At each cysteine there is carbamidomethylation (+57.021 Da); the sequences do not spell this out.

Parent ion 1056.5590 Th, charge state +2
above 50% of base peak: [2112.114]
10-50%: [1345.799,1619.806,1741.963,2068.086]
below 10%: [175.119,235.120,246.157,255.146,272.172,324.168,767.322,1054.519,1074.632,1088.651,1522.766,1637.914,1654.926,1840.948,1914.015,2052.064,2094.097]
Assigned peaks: [(2112.114, "parent"), (1345.799, "y12"), (1741.963, "y16"), (272.172, "y2"), (1840.948, "b18"), (1914.015, "y18"), (767.322, "b8"), (1654.926, "y15"), (1088.651, "y10"), (175.119, "y1"), (1637.914, "y15-NH3"), (255.146, "y2-NH3")]
Candidate peptides:
1) TPGDSPPDTRPAPVPLLEPR (strong)
Chemical formula: C93H150N26O30; Precursor mass error: +1.1 ppm; Explained intensity: 78%; Bond coverage: 7 of 19; Order not fixed by the main ion series: T1-P2, G3-D4, P6-D8, T9-R10, P11-E18

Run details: Sample organism: Streptomyces rimosus subsp. rimosus. The sample: material: cells. Digestion of the proteins employed trypsin. Measurements were performed with Q Exactive HF as the instrument. Multiply charged fragments may be listed at their singly charged m/z, since the data were charge-deconvoluted.